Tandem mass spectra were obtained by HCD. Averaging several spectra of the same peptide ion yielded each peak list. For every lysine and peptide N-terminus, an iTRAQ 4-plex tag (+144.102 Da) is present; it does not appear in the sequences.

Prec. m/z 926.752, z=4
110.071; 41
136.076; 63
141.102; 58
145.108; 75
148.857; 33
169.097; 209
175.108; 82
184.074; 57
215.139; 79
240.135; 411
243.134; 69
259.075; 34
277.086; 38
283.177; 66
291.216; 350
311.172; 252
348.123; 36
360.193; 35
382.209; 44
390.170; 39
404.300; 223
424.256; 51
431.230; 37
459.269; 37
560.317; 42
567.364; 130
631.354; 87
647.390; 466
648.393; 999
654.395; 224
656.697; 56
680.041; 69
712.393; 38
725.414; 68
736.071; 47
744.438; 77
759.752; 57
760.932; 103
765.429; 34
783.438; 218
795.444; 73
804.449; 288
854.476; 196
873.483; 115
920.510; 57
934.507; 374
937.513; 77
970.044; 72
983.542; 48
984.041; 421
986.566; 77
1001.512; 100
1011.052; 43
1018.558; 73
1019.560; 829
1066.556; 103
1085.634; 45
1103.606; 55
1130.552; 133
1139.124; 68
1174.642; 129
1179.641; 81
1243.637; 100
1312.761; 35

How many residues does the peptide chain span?
Peptide length = 32 residues.

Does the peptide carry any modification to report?
Yes; oxidation on M26.

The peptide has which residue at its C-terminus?
Lysine [K].

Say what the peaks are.
* 291.216 = y1
* 404.300 = y2
* 567.364 = y3
* 654.395 = y4
* 783.438 = y5
* 854.476 = y6
* 1001.512 = y7
* 1130.552 = y8
* 1243.637 = y9
* 459.269 = b3
* 560.317 = b4
* 631.354 = b5
* 744.438 = b6
* 873.483 = b7
* 986.566 = b8
* 1085.634 = b9
* 1312.761 = b11
* 725.414 = b12++
* 760.932 = b13++
* 804.449 = b14++
* 934.507 = b16++
* 984.041 = b17++
* 1019.560 = b18++
* 1103.606 = b20++
* 1139.124 = b21++
* 1174.642 = b22++
* 765.429 = y5-H2O
* 937.513 = y7-CH4SO
* 1066.556 = y8-CH4SO
* 1179.641 = y9-CH4SO
* 795.444 = b14-H2O++
* 1011.052 = b18-NH3++
* 141.102 = int AP-CO
* 169.097 = int AP
* 215.139 = int LE-CO
* 240.135 = int APA
* 243.134 = int LE
* 259.075 = int EM[Oxidation]-H2O
* 277.086 = int EM[Oxidation]
* 311.172 = int APAA
* 348.123 = int EM[Oxidation]A
* 360.193 = int PYV
* 390.170 = int IEM[Oxidation]
* 424.256 = int PAAAI
* 431.230 = int PYVA
* 110.071 = imm H
* 136.076 = imm Y
* 145.108 = tag ion

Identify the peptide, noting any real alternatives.
TVNTALEIVNLHASPYVAPAAAIIEM[Oxidation]AESYLK (almost certain)

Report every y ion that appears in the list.
y1, y2, y3, y4, y5, y6, y7, y8 and y9.

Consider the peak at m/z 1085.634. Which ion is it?
The ion b9 accounts for m/z 1085.634: the first 9 residues (TVNTALEIV), charge 1+.